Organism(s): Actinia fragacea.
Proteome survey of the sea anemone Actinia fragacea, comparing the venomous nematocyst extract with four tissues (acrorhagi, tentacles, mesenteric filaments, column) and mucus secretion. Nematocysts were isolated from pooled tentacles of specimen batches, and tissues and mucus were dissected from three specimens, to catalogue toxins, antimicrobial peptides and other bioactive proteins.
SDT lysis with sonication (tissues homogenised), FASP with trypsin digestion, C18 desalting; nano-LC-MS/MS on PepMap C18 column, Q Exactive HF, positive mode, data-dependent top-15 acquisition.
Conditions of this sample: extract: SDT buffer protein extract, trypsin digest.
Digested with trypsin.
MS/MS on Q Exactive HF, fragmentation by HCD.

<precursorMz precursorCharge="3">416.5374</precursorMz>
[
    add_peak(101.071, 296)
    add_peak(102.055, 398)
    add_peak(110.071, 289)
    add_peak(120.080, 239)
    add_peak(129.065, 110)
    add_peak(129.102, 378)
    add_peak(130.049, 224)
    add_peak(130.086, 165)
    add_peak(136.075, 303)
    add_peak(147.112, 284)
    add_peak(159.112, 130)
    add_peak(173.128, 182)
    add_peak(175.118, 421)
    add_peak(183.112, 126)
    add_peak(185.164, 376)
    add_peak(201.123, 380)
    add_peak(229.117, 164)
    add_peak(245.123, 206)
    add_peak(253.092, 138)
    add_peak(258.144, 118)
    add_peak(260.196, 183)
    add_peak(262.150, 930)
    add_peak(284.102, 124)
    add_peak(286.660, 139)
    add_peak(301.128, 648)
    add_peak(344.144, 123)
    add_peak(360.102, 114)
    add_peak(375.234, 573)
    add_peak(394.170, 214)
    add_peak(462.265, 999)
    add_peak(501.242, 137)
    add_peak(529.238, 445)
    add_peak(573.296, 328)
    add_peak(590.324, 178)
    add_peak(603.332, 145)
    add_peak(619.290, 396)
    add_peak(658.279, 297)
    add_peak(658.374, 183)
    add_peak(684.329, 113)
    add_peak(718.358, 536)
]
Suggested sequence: YHDLEQSLSR
Match confidence: 99%
Not ruled out: none
PTMs: none; Chemical formula: C53H82N16O19; Precursor error: -3.1 ppm; Matched intensity: 65%; Cleavages seen: 7 of 9; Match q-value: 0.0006; Neutral mass: 1246.590 Da
Matched peaks: 462.27 is y4 | 262.15 is y2 | 301.13 is b2 | 375.23 is y3 | 529.24 is b4 | 175.12 is y1 | 102.06 is immonium E | 201.12 is internal SL | 573.30 is y5-NH3 | 136.08 is immonium Y | 658.28 is b5 | 101.07 is immonium Q | 110.07 is immonium H | 245.12 is y2-NH3 | 173.13 is internal SL-CO | 590.32 is y5 | 229.12 is internal DL | 286.66 is y5-H2O++ | 253.09 is internal HD | 501.24 is a4 | 183.11 is internal SL-H2O